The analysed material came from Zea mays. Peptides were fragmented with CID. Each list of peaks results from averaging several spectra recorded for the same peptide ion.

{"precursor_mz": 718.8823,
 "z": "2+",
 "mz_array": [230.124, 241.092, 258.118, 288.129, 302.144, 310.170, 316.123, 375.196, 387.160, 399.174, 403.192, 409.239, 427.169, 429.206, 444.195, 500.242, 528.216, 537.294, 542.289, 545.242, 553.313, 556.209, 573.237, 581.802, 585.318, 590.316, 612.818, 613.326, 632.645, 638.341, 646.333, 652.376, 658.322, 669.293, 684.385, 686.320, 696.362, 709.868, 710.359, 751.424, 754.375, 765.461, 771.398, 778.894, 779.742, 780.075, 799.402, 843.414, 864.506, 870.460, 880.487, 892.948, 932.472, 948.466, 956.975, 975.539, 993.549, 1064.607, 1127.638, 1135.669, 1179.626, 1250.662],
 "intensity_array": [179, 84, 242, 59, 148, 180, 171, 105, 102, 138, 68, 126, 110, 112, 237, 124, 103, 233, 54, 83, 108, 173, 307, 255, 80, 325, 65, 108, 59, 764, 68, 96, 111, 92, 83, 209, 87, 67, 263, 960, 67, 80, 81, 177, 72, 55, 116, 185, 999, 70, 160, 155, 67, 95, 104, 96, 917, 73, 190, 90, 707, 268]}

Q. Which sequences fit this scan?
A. WAWELLTQVYK 0.99

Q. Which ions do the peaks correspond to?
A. 310.170 (y2 +YK); 409.239 (y3 +V); 537.294 (y4 +Q); 638.341 (y5 +T); 751.424 (y6 +L); 864.506 (y7 +L); 993.549 (y8 +E); 1179.626 (y9 +W); 590.316 (y9²⁺); 1250.662 (y10 +A); 258.118 (b2 +WA); 444.195 (b3 +W); 573.237 (b4 +E); 686.320 (b5 +L); 799.402 (b6 +L); 975.539 (y8-H2O); 581.802 (y9-NH3²⁺); 230.124 (a2); 545.242 (a4); 658.322 (a5); 771.398 (a6); 709.868 (precursor-H2O²⁺); 710.359 (precursor-NH3²⁺); 288.129 (int(WE-CO)); 316.123 (int(WE)); 387.160 (int(AWE)); 429.206 (int(WEL)); 500.242 (int(AWEL)); 542.289 (int(WELL))

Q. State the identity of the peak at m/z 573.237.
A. The ion at m/z 573.237 is b4, corresponding to the first 4 residues (WAWE), charge 1+.

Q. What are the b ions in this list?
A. b2, b3, b4, b5 and b6.

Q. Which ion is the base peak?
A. For m/z 864.506, the assignment is y7: the last 7 residues (LLTQVYK), charge 1+.